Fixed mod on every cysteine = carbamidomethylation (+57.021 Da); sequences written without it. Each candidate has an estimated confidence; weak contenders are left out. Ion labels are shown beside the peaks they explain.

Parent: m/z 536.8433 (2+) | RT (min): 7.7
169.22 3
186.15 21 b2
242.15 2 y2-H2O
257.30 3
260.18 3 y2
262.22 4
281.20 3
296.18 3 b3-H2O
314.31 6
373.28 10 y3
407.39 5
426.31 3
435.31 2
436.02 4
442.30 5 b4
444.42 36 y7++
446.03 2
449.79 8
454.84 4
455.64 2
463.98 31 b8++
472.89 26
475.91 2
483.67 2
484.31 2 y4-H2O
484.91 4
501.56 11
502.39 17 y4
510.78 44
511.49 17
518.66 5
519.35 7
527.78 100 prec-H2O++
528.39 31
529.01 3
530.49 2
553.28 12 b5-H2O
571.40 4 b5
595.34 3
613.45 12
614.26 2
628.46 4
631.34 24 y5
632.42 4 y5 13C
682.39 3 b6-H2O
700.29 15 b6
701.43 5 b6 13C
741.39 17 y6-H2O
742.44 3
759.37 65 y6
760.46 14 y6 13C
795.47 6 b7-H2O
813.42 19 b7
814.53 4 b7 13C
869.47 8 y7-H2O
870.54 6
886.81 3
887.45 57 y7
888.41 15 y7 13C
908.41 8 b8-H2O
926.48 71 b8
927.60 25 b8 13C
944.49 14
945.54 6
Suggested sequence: GKKKEELLK - high
Mods: none
Theoretical neutral mass: 1071.6652 Da
Precursor error: +6.4 ppm
Bond coverage: 7 of 8
Protein match: Large ribosomal subunit protein uL29 (RPL35, P42766)

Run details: The sample is from Homo sapiens. Sample conditions: material: cultured cells; health: colorectal cancer; mixed cell lines: SW480 (non-metastatic) and SW620 (metastatic). The sample was digested using trypsin. Spectra from LTQ Orbitrap Velos. Fragments were measured at unit resolution, so match them within 0.5 m/z.